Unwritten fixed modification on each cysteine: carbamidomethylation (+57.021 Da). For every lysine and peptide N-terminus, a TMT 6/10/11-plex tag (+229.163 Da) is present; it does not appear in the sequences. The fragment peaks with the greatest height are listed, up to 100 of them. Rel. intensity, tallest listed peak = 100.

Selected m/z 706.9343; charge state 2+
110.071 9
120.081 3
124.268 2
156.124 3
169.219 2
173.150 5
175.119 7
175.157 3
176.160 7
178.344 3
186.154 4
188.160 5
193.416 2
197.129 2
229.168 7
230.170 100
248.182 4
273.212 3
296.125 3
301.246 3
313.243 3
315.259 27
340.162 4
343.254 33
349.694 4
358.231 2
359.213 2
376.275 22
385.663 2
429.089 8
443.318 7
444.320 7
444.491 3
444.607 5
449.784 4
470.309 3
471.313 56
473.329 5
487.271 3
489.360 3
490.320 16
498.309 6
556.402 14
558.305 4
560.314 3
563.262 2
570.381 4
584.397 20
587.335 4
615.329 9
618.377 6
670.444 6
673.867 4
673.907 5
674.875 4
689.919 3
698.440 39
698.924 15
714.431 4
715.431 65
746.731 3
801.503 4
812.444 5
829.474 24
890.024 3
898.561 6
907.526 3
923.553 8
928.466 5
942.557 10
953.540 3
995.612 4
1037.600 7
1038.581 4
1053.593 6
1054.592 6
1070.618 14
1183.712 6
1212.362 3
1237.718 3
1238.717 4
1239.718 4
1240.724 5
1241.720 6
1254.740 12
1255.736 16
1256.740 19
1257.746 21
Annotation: y1 +K = 376.275; y2 +N = 490.320; y3 +Q = 618.377; y4 +P = 715.431; y5 +N = 829.474; y6 +I = 942.557; y7 +Q = 1070.618; b1 +I = 343.254; b2 +Q = 471.313; b3 +I = 584.397; b4 +N = 698.440; b6 +PQ = 923.553; b7 +N = 1037.600; y5-NH3 = 812.444; y7-NH3 = 1053.593; a1 = 315.259; a2 = 443.318; a3 = 556.402; a4 = 670.444; int. NPQ = 340.162; cleaved tag = 230.170; y7-NH3 M+1 = 1054.592
Call: IQINPQNK
ID confidence: 99%
Calculated monoisotopic mass: 1411.8553 Da
Error: -0.9 ppm
Backbone bonds with an ion: 7 of 7
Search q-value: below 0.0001
Protein match: Dolichyl-diphosphooligosaccharide--protein glycosyltransferase subunit DAD1 (Dad1, P61805)
Location: 75-82
Order not fixed by the main ion series: none

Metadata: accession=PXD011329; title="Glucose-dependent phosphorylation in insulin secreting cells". Sample from Rattus norvegicus. Proteins were proteolysed with trypsin. Spectrometer: LTQ Orbitrap Elite.